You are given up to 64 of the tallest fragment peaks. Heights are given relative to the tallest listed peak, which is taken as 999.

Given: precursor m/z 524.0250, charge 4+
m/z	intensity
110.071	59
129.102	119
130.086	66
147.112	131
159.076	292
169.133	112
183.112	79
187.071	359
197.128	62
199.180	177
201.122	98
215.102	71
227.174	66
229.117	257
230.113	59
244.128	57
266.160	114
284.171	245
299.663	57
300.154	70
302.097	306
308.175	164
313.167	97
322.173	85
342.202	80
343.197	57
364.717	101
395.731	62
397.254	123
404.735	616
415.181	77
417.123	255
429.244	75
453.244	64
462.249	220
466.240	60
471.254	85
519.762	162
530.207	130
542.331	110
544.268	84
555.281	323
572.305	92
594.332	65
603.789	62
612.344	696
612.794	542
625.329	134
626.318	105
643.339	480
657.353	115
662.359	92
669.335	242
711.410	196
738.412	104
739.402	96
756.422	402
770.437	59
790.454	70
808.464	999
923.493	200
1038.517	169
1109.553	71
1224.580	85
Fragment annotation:
y1 +K: 147.112
y2 +H: 284.171
y3 +L: 397.254
y5 +SQ: 612.344
y6 +V: 711.410
y7 +P: 808.464
y7 2+: 404.735
y8 +D: 923.493
y8 2+: 462.249
y9 +D: 1038.517
y9 2+: 519.762
y10 +A: 1109.553
y10 2+: 555.281
y11 +D: 1224.580
y11 2+: 612.794
y12 2+ +L: 669.335
b2 +VD: 215.102
b3 +K: 343.197
b4 +Q: 471.254
b5 +T: 572.305
b6 +A: 643.339
b6 2+: 322.173
b7 +L: 756.422
y1-H2O: 129.102
y1-NH3: 130.086
y2-H2O: 266.160
y5-H2O: 594.332
y7-H2O: 790.454
y7-H2O 2+: 395.731
y11-H2O 2+: 603.789
b4-H2O: 453.244
b6-H2O: 625.329
b6-NH3: 626.318
b6-H2O 2+: 313.167
b7-H2O: 738.412
b7-NH3: 739.402
int. DA-CO: 159.076
int. PV-CO: 169.133
int. DA: 187.071
int. PV: 197.128
int. LL-CO: 199.180
int. LD-CO: 201.122
int. LL: 227.174
int. LD: 229.117
int. QT: 230.113
int. DK: 244.128
int. LDA: 300.154
int. DAD: 302.097
int. LLD: 342.202
int. LDAD: 415.181
int. DADD: 417.123
int. KQTA: 429.244
int. SQLH: 466.240
int. PVSQLH: 662.359
Imm-H: 110.071
Call: VDKQTALLDADDPVSQLHK
Conf.: 0.99
Competing matches: nothing close
Mass error: -4.4 ppm
Intensity explained: 92%
Cleavages seen: 16 of 18
Organism: Homo sapiens
Observed mass: 2092.071 Da
Residues whose order the peaks leave open: V1-D2, S15-Q16

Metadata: Source organism: Homo sapiens. The peptides result from digestion with trypsin. MS/MS fragmentation: HCD.